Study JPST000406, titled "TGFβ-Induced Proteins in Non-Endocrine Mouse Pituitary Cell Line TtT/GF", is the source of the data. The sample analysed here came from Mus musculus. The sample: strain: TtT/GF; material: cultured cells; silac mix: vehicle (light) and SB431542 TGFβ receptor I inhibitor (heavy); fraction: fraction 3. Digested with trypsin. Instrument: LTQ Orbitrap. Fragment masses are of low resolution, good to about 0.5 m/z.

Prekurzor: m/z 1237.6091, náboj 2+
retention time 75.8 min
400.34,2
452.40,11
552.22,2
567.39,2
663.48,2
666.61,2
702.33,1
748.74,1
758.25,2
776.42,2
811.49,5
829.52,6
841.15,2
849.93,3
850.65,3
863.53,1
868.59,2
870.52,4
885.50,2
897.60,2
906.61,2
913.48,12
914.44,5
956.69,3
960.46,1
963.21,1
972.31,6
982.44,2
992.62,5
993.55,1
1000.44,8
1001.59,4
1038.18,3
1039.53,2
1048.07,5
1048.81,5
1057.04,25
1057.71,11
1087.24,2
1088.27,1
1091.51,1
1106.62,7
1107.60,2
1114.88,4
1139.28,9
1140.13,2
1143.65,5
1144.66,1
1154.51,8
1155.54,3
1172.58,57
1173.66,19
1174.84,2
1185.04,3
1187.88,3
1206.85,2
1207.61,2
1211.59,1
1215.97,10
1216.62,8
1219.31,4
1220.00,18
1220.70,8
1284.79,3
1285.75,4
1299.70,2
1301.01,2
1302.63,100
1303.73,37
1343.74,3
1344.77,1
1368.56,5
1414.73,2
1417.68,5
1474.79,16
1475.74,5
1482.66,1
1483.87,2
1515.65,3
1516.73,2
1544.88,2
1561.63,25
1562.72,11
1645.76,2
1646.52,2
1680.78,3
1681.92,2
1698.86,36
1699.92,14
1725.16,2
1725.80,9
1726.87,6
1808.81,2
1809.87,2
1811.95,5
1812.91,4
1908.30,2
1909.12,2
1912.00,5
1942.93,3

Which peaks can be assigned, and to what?
y4 = 452.40, y5 = 567.39, y6 = 666.61, y7 = 829.52, y8 = 992.62, y9 = 1106.62, y11 = 1302.63, y12 = 1417.68, y13 = 1474.79, y14 = 1561.63, y15 = 1698.86, y15(2+) = 849.93, y16 = 1811.95, y16(2+) = 906.61, y17 = 1942.93, y19(2+) = 1057.04, b7 = 776.42, b8 = 913.48, b9 = 1000.44, b10 = 1057.71, b11 = 1172.58, b13 = 1368.56, b15 = 1645.76, y7-H2O = 811.49, y11-H2O = 1284.79, y11-NH3 = 1285.75, y15-H2O = 1680.78, b9-H2O = 982.44, b10-H2O = 1039.53, b11-H2O = 1154.51, a8 = 885.50, b8 iso1 = 914.44, y8 iso1 = 993.55, b9 iso1 = 1001.59, y9 iso1 = 1107.60, b11-H2O iso1 = 1155.54, b11 iso1 = 1173.66, y11 iso1 = 1303.73, y13 iso1 = 1475.74, y14 iso1 = 1562.72, y15 iso1 = 1699.92, y16 iso1 = 1812.91

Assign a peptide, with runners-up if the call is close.
FVDGLMIHSGDPVNYYVDTAVR[Label:13C(6)] - confident

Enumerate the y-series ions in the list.
y4, y5, y6, y7, y8, y9, y11, y12, y13, y14, y15, y16, y17 and y19.